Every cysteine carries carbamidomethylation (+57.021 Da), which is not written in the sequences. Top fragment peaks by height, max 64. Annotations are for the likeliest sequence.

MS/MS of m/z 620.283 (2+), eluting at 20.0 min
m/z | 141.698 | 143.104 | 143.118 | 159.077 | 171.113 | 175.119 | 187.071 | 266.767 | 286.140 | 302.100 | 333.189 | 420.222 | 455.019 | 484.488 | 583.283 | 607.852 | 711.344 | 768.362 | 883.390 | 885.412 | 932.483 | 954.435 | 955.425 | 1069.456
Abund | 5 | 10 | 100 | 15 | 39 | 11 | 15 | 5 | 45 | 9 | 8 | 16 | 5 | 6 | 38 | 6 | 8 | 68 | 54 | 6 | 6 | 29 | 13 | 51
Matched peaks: 143.118 a2 | 768.362 y7 | 883.390 y8 | 1069.456 y10 | 286.140 b3 | 171.113 b2 | 583.283 y5 | 954.435 y9 | 420.222 y4 | 159.077 int SA | 187.071 int DA | 175.119 y1 | 302.100 int DAD | 711.344 y6 | 333.189 y3
Possible sequences:
#1 GLDADGQYSSAR - almost certain, 99%
Molecular formula: C50H78N16O21
Theoretical neutral mass: 1238.5527 Da
Share of listed intensity explained: 89%
Taxon: Escherichia coli

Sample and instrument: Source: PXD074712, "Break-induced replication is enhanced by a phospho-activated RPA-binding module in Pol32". Species listed for the study: Escherichia coli and Saccharomyces cerevisiae. Sample details: material: recombinant Trx-Pol32 RBM (aa 248-264) fusion protein expressed in E. coli; treatment: in vitro kinase reaction with TAP-tagged Cka2. Enzymatic digestion was performed using trypsin. Acquisition details: instrument Orbitrap Exploris 480, fragmentation HCD.